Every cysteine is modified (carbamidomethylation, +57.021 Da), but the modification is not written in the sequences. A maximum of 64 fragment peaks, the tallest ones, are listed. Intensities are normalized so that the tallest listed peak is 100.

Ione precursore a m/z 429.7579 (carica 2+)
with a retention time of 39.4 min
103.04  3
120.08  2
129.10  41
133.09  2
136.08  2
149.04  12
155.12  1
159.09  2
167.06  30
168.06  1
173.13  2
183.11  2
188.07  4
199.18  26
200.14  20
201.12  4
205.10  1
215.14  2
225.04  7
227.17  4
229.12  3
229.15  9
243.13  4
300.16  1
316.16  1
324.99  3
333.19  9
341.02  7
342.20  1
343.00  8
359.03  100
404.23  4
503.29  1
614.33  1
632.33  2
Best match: LIEVAKW
Est. probability: 95%
Elemental formula: C42H67N9O10 | Error: +0.2 ppm | Cleavages seen: 5 of 6 | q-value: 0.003 | Taxon: Pseudomonas aeruginosa | Neutral mass: 857.501 Da | Termini: one end was not made by the enzyme | Residues whose order the peaks leave open: none
Marked peaks:
159.09 imm W
199.18 a2
205.10 y1
227.17 b2
316.16 y2-NH3
333.19 y2
404.23 y3
503.29 y4
614.33 y5-H2O
632.33 y5

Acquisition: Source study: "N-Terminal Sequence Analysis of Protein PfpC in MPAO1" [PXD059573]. In terms of species, the sample is from Pseudomonas aeruginosa PAO1. Conditions of this sample: strain: MPAO1; extract: in-gel protease digest. enzyme=chymotrypsin. Tandem mass spectra were obtained on Q Exactive HF.